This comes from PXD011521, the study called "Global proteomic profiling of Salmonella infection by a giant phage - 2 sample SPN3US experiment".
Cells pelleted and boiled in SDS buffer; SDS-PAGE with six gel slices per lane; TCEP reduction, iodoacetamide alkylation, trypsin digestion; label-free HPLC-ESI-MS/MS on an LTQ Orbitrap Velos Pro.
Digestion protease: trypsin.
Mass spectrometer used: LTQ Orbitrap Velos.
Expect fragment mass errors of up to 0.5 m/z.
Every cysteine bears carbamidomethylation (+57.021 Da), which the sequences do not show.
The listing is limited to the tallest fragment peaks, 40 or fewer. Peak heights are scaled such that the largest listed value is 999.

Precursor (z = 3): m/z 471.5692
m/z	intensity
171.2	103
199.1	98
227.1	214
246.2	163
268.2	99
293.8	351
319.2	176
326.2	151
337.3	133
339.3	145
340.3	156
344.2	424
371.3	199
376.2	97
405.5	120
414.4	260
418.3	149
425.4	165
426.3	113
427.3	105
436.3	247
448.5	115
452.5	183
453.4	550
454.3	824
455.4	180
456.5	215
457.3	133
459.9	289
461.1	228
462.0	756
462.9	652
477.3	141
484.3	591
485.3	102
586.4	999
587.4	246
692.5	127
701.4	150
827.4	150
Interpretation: VAEAINNDPAVGDK
Match confidence: 99%
PTMs: none
Chemical formula: C59H97N17O23
Calculated monoisotopic mass: 1411.6943 Da
Intensity explained: 34%
Cleavages seen: 7 of 13
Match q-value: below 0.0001
Observed mass: 1411.686 Da
Peak labels:
mz,ion
586.4,y(6)
484.3,b(5)
293.8,y(6)++
414.4,b(8)++
587.4,y(6) isotope
371.3,b(4)
319.2,y(3)
827.4,b(8)
701.4,y(7)
418.3,y(4)
171.2,b(2)
485.3,b(5) isotope